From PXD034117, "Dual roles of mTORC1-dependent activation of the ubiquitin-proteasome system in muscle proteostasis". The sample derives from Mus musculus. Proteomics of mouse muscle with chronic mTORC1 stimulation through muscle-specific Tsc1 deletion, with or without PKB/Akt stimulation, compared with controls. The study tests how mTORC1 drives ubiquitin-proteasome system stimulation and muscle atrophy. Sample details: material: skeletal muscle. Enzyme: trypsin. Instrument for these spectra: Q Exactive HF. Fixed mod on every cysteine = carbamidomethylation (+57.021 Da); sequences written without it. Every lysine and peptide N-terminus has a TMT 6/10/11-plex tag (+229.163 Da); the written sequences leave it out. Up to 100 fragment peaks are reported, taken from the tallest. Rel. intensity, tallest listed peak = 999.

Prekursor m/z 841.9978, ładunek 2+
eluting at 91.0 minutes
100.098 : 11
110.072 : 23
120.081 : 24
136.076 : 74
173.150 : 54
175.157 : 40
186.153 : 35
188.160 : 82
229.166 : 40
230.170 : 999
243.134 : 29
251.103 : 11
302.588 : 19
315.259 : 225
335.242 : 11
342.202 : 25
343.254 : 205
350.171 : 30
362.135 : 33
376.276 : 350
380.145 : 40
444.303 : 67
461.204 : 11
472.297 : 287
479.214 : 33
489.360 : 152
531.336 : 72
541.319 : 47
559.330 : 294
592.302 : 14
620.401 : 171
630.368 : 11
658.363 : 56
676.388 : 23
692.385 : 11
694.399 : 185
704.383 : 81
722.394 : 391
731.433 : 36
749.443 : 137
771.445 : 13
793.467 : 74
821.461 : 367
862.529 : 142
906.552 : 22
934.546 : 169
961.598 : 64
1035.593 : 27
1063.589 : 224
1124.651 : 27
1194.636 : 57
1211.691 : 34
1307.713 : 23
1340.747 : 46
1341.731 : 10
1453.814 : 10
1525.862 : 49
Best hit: IESYVIEMLK 0.99
Modified residues: only the fixed ones
Chemical formula: C72[13C]8H133N13[15N]2O21S
Calculated monoisotopic mass: 1681.9730 Da
Precursor mass error: +4.8 ppm
Intensity explained: 91%
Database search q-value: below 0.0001
Protein match: Titin (Ttn, A2ASS6)
Neutral mass: 1681.981 Da
Stretches of unproven order: none
Ion assignments: 136.076 = imm(Y); 230.170 = cleaved tag; 243.134 = IE internal; 251.103 = SY internal; 315.259 = a1; 342.202 = VIE internal; 343.254 = b1; 350.171 = SYV internal; 362.135 = ESY-H2O internal; 376.276 = y1; 380.145 = ESY internal; 444.303 = a2; 472.297 = b2; 479.214 = ESYV internal; 489.360 = y2; 531.336 = a3; 541.319 = b3-H2O; 559.330 = b3; 620.401 = y3; 694.399 = a4; 704.383 = b4-H2O; 722.394 = b4; 731.433 = y4-H2O; 749.443 = y4; 793.467 = a5; 821.461 = b5; 862.529 = y5; 906.552 = a6; 934.546 = b6; 961.598 = y6; 1035.593 = a7; 1063.589 = b7; 1124.651 = y7; 1194.636 = b8; 1211.691 = y8; 1307.713 = b9; 1340.747 = y9